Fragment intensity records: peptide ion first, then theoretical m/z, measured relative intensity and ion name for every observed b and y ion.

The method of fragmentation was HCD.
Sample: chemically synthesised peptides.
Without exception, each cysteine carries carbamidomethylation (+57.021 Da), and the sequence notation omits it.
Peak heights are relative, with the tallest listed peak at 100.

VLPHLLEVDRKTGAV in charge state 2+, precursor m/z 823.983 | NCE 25
447.271 3 b4
560.355 3 b5
631.389 4 y6
701.414 4 b12 2+
717.907 100 y13 2+
765.444 6 b14 2+
774.449 6 y14 2+
974.527 4 y9
1087.611 9 y10
1200.695 3 y11

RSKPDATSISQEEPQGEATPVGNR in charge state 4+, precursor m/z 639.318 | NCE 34
175.119 6 y1
244.140 2 b2
271.656 21 y5 2+
289.162 1 y2
292.661 1 b5 2+
322.180 4 y6 2+
328.180 1 b6 2+
346.183 17 y3
348.521 1 b10 3+
372.235 7 b3
378.704 2 b7 2+
391.207 1 b11 3+
422.220 9 y8 2+
434.221 2 b12 3+
445.252 10 y4
477.235 2 b13 3+
478.762 10 b9 2+
509.586 1 b14 3+
514.760 2 y10 2+
522.278 9 b10 2+
542.305 100 y5
563.286 36 y11 2+
571.280 3 b16 3+
584.315 9 b5
586.307 18 b11 2+
627.807 1 y12 2+
643.352 31 y6
650.828 27 b12 2+
655.352 6 b6
714.389 38 y7
715.350 47 b13 2+
756.400 5 b7
763.876 3 b14 2+
827.905 3 b15 2+
843.432 17 y8
856.416 5 y16 2+
900.453 54 y9
920.937 4 b17 2+
956.516 13 b9
1028.512 8 y10
1043.548 6 b10
1125.565 18 y11
1171.607 2 b11
1300.649 3 b12
1429.692 6 b13

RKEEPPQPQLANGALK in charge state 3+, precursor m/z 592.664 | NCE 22
147.113 2 y1
260.197 1 y2
320.674 2 b5 2+
369.201 5 b6 2+
388.255 2 y4
414.246 1 b3
433.230 100 b7 2+
456.269 14 y9 2+
481.756 5 b8 2+
543.289 8 b4
545.786 15 b9 2+
568.825 1 y11 2+
573.336 2 y6
602.328 14 b10 2+
617.351 2 y12 2+
637.846 5 b11 2+
640.341 1 b5
686.420 2 y7
758.897 1 b14 2+
814.478 1 y8
865.453 30 b7
911.531 10 y9

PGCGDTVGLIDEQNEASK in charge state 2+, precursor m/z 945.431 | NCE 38
147.113 25 y1
155.081 28 b2
234.145 51 y2
305.182 42 y3
315.112 50 b3
372.134 47 b4
434.225 26 y4
487.161 100 b5
548.267 36 y5
588.208 15 b6
676.326 14 y6
687.277 14 b7
744.298 10 b8
805.369 20 y7
857.382 15 b9
920.396 22 y8
970.466 8 b10
1033.480 14 y9
1085.493 6 b11
1146.564 5 y10
1203.585 24 y11
1214.536 2 b12
1302.654 4 y12
1403.701 2 y13
1575.750 1 y15

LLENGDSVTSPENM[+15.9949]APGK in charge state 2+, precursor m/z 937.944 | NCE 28
147.113 10 y1
204.134 5 y2
227.175 31 b2
301.187 86 y3
356.218 10 b3
372.224 15 y4
470.261 22 b4
519.260 8 y5
633.302 11 y6
642.309 18 b6
729.341 8 b7
760.338 8 y15 2+
828.410 8 b8
859.398 100 y8
881.402 6 y17 2+
946.430 70 y9
1016.490 9 b10
1047.478 86 y10
1146.546 23 y11
1233.578 27 y12
1348.605 11 y13
1405.626 12 y14
1503.663 7 b14
1519.669 11 y15
1574.700 6 b15
1648.712 8 y16

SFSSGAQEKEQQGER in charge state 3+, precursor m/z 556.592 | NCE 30
175.119 2 y1
235.108 13 b2
322.140 2 b3
361.183 2 y3
437.723 1 y7 2+
489.242 2 y4
502.244 2 y8 2+
526.238 1 b10 2+
566.273 3 y9 2+
601.792 5 y10 2+
617.300 3 y5
630.302 14 y11 2+
673.818 24 y12 2+
717.334 100 y13 2+
746.343 6 y6
747.329 2 b14 2+
790.869 2 y14 2+
874.438 3 y7
1003.480 3 y8

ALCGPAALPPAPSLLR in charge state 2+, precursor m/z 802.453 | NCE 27
175.119 1 y1
185.128 1 b2
288.203 1 y2
345.159 4 b3
402.181 2 b4
425.761 3 y8 2+
488.319 1 y4
499.233 1 b5
570.270 11 b6
585.372 4 y5
601.866 2 y12 2+
630.377 1 y13 2+
641.308 16 b7
656.409 1 y6
710.392 2 y14 2+
753.462 4 y7
754.392 17 b8
850.515 100 y8
963.599 17 y9
1019.534 1 b11
1034.636 7 y10
1105.673 1 y11
1202.726 7 y12
1259.747 7 y13
1316.703 1 b14
1419.778 1 y14

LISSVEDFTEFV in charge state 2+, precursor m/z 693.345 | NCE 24
118.086 26 y1
227.175 24 b2
265.155 100 y2
629.350 10 b6
744.377 8 b7
1121.536 68 b10

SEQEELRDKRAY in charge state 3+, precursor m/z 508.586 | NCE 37
182.081 8 y1
217.082 21 b2
253.118 2 y2
404.725 5 y6 2+
409.219 4 y3
461.267 28 y7 2+
525.788 21 y8 2+
537.314 64 y4
590.309 51 y9 2+
636.321 2 b10 2+
652.341 10 y5
654.339 100 y10 2+
718.860 15 y11 2+

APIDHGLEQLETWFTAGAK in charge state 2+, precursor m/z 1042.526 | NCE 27
147.113 14 y1
275.171 35 y3
346.208 22 y4
397.208 34 b4
447.256 51 y5
534.267 68 b5
591.289 26 b6
594.325 38 y6
704.373 37 b7
780.404 28 y7
833.415 42 b8
844.426 100 y15 2+
881.452 35 y8
901.939 60 y16 2+
958.481 18 y17 2+
961.474 28 b9
969.473 22 b18 2+
1007.007 42 y18 2+
1010.494 30 y9
1074.558 32 b10
1123.578 15 y10
1203.600 31 b11
1251.637 21 y11
1380.679 43 y12
1490.727 19 b13
1493.763 14 y13
1550.785 61 y14
1687.844 16 y15

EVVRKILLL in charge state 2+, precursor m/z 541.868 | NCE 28
132.102 12 y1
229.118 24 b2
245.186 67 y2
328.187 2 b3
358.270 8 y3
363.237 6 b6 2+
419.779 21 b7 2+
427.813 8 y7 2+
476.321 39 b8 2+
477.347 16 y8 2+
484.288 5 b4
599.449 2 y5
612.383 14 b5
725.467 53 b6
755.550 6 y6
838.551 100 b7
854.619 18 y7

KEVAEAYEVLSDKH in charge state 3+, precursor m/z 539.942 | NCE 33
156.077 100 y1
243.619 3 y4 2+
258.145 5 b2
284.172 20 y2
300.161 13 y5 2+
314.669 1 b6 2+
349.695 5 y6 2+
357.213 6 b3
396.200 2 b7 2+
399.199 8 y3
414.217 2 y7 2+
428.250 8 b4
486.231 41 y4
495.748 3 y8 2+
531.267 3 y9 2+
557.293 15 b5
595.788 1 y10 2+
599.315 41 y5
610.314 5 b11 2+
628.330 50 b6
631.307 2 y11 2+
698.383 20 y6
745.362 2 y13 2+
791.393 25 b7
827.426 10 y7
920.436 27 b8
990.489 4 y8
1019.504 6 b9
1061.526 2 y9

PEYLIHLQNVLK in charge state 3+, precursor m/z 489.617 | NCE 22
147.113 24 y1
227.103 31 b2
260.197 6 y2
357.729 6 y6 2+
377.200 32 b6 2+
390.166 5 b3
426.259 16 y7 2+
433.742 8 b7 2+
473.308 2 y4
482.801 10 y8 2+
497.771 5 b8 2+
503.250 9 b4
539.343 8 y9 2+
554.793 32 b9 2+
601.367 13 y5
604.327 44 b10 2+
616.334 9 b5
620.874 100 y10 2+
660.869 9 b11 2+
685.396 57 y11 2+
714.451 21 y6
753.393 4 b6
851.510 5 y7
1207.647 3 b10

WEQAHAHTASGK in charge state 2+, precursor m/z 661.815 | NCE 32
147.113 47 y1
291.166 100 y3
316.129 69 b2
362.203 66 y4
444.188 81 b3
568.776 52 y11 2+
600.310 66 y6
808.406 74 y8
879.443 62 y9
1007.502 69 y10